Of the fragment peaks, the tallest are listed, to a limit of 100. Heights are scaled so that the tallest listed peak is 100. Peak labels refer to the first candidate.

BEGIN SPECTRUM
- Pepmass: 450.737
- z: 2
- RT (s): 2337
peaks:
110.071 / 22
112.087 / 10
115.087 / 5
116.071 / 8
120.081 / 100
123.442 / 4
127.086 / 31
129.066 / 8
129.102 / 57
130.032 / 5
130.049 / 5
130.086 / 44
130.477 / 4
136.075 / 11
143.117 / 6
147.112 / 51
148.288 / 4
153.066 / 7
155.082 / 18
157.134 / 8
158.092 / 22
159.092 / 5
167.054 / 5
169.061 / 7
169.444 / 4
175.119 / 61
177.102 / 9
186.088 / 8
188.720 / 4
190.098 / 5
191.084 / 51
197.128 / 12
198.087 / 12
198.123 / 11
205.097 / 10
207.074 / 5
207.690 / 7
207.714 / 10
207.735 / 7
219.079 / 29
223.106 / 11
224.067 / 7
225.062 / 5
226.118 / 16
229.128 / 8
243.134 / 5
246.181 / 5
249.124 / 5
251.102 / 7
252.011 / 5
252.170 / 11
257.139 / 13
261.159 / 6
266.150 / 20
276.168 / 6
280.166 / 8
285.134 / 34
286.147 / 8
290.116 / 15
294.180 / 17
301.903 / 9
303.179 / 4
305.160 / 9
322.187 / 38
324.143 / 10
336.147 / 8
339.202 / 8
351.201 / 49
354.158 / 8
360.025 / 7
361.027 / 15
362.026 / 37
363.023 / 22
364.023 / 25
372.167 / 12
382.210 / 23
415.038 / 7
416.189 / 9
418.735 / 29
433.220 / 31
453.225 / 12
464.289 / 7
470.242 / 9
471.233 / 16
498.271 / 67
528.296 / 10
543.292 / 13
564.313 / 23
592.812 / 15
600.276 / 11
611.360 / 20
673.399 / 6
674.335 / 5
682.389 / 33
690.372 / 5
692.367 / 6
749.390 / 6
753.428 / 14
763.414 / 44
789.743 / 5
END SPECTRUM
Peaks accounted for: 147.112 y1 | 294.180 y2 | 351.201 y3 | 498.271 y4 | 611.360 y5 | 682.389 y6 | 753.428 y7 | 219.079 b2 | 290.116 b3 | 129.102 y1-18 | 130.086 y1-17 | 276.168 y2-18 | 155.082 b2-64 | 226.118 b3-64 | 339.202 b4-64 | 543.292 b6-64 | 191.084 a2 | 418.735 p-64^2 | 120.081 immonium F
Match: M(ox)AAIFGFK
Conf.: 99%
Lower-ranked matches: none close
PTMs: oxidation on M1
Formula: C43H65N9O10S
Monoisotopic mass: 899.4575 Da
Share of listed intensity explained: 40%
Bonds covered: 7 of 7
Order not shown by the fragments: none

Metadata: Peptides were generated by digestion with trypsin. Acquisition: HCD on Q Exactive.